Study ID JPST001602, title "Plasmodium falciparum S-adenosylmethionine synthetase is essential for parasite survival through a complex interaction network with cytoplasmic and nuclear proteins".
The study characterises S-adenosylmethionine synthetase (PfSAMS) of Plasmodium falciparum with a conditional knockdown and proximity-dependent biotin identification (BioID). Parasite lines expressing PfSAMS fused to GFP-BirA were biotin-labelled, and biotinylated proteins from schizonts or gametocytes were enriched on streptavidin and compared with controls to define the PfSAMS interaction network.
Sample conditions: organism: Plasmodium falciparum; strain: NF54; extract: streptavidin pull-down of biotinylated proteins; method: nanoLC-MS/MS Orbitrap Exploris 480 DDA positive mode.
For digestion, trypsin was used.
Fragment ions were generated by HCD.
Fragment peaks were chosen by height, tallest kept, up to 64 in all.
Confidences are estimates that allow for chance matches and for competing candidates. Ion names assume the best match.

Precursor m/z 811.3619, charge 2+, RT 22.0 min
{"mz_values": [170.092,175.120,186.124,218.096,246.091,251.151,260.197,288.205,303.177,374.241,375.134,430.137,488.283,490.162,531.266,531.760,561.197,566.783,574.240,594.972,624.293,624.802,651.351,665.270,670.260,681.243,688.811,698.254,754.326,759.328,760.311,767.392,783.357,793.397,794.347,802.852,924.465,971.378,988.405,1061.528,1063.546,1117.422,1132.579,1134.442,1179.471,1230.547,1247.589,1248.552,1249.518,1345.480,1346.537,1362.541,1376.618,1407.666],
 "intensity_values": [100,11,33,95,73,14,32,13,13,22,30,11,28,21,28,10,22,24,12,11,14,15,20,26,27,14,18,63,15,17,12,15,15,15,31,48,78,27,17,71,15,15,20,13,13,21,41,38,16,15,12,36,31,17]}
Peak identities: 260.197 (y2 +LK); 374.241 (y3 +N); 488.283 (y4 +N); 651.351 (y5 +Y); 924.465 (y7 +IC[Carbamidomethyl]); 1061.528 (y8 +H); 531.266 (y8^2+); 1132.579 (y9 +A); 566.783 (y9^2+); 1247.589 (y10 +D); 624.293 (y10^2+); 1376.618 (y11 +E); 688.811 (y11^2+); 754.326 (y12^2+ +M); 246.091 (b2 +NM); 375.134 (b3 +E); 490.162 (b4 +D); 561.197 (b5 +A); 698.254 (b6 +H); 971.378 (b8 +IC[Carbamidomethyl]); 1134.442 (b9 +Y); 1362.541 (b11 +NN); 794.347 (y6-17); 1230.547 (y10-17); 681.243 (b6-17); 1117.422 (b9-17); 1345.480 (b11-17); 218.096 (a2); 670.260 (a6); 802.852 (parent-17^2+); 251.151 (int HI)
Sequence: NMEDAHIC[Carbamidomethyl]YNNLK - 99%
Modifications: carbamidomethylation on C8
Molecular formula: C67H104N20O23S2
Precursor error: +4.2 ppm
Intensity explained: 69%
Cleavages seen: 10 of 12
Neutral mass: 1620.709 Da
Order taken from the database: I7-C8, L12-K13